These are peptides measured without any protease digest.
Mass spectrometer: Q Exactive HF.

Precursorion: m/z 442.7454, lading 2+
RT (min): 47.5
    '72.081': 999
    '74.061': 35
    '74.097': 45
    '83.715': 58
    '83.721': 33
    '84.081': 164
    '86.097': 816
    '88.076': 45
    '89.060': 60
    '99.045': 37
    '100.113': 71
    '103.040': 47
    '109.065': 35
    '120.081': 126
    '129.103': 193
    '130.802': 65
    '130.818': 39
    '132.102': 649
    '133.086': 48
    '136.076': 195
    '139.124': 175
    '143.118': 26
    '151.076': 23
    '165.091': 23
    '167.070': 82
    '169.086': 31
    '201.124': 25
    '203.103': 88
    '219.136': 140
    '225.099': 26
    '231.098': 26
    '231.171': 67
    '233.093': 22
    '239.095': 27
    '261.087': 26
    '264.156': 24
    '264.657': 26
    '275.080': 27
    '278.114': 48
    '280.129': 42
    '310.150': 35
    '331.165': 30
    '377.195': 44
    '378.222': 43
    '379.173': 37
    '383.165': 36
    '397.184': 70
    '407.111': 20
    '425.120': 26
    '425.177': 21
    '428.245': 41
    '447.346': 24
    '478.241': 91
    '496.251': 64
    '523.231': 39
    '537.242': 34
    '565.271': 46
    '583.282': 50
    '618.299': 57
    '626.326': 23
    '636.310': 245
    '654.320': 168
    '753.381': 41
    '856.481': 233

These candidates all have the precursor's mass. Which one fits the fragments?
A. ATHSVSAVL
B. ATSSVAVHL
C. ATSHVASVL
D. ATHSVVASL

ATHSVSAVL, candidate A. Totals of matched b and y ions: 9 for A, 3 for B, 7 for C and 7 for D.

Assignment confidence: 0.99
Peak labels: {"y1": 132.102, "y2": 231.171, "b3": 310.150, "b4": 397.184, "b5": 496.251, "b6": 583.282, "b7": 654.320, "b8": 753.381, "b8++": 377.195, "b4-H2O": 379.173, "b5-H2O": 478.241, "b6-H2O": 565.271, "b7-H2O": 636.310, "a7": 626.326, "int. HS": 225.099, "imm. V": 72.081, "imm. T": 74.061, "imm. L/I": 86.097}